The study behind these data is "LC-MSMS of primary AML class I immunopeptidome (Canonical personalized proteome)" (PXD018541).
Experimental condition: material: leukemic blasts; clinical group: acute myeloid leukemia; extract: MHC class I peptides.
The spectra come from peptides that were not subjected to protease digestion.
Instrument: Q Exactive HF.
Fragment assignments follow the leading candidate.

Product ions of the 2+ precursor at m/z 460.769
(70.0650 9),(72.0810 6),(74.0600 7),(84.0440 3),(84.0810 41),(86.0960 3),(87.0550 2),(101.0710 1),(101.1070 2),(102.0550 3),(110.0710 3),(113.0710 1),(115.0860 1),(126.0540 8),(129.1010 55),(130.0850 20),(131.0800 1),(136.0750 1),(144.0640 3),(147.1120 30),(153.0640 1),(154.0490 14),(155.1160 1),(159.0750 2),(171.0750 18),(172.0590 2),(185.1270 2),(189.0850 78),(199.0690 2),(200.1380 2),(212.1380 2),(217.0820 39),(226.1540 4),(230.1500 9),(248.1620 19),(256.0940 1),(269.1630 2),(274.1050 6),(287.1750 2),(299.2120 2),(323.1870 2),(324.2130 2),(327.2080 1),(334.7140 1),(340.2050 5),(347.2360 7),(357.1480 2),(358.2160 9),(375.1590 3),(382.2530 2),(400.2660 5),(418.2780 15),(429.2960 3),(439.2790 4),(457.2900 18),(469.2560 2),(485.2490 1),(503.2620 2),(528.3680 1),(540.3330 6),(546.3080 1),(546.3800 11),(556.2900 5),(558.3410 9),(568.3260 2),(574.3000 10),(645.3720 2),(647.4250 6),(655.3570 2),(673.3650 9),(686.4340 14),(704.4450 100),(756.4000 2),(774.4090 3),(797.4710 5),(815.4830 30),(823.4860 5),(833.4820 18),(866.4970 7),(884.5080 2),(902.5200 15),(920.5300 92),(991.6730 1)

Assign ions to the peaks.
147.1120: y1, 248.1620: y2, 347.2360: y3, 418.2780: y4, 546.3800: y5, 647.4250: y6, 324.2130: y6++, 704.4450: y7, 833.4820: y8, 217.0820: b2, 274.1050: b3, 375.1590: b4, 503.2620: b5, 574.3000: b6, 673.3650: b7, 774.4090: b8, 130.0850: y1-NH3, 230.1500: y2-H2O, 400.2660: y4-H2O, 528.3680: y5-H2O, 686.4340: y7-H2O, 815.4830: y8-H2O, 199.0690: b2-H2O, 256.0940: b3-H2O, 357.1480: b4-H2O, 485.2490: b5-H2O, 556.2900: b6-H2O, 655.3570: b7-H2O, 756.4000: b8-H2O, 189.0850: a2, 645.3720: a7, 920.5300: parent, 269.1630: GTK-H2O internal, 287.1750: GTK internal, 299.2120: KAV internal, 358.2160: GTKA internal, 72.0810: V immonium, 74.0600: T immonium, 84.0440: E-H2O immonium, 84.0810: K-NH3 immonium, 101.1070: K immonium, 102.0550: E immonium

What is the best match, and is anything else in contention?
#1 SEGTKAVTK (prob. 99%)

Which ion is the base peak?
m/z 704.4450 corresponds to y7, i.e. the last 7 residues (GTKAVTK), charge 1+.

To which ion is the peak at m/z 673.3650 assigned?
Identity of m/z 673.3650: b7 - the first 7 residues (SEGTKAV), charge 1+.

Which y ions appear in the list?
y1, y2, y3, y4, y5, y6, y7 and y8.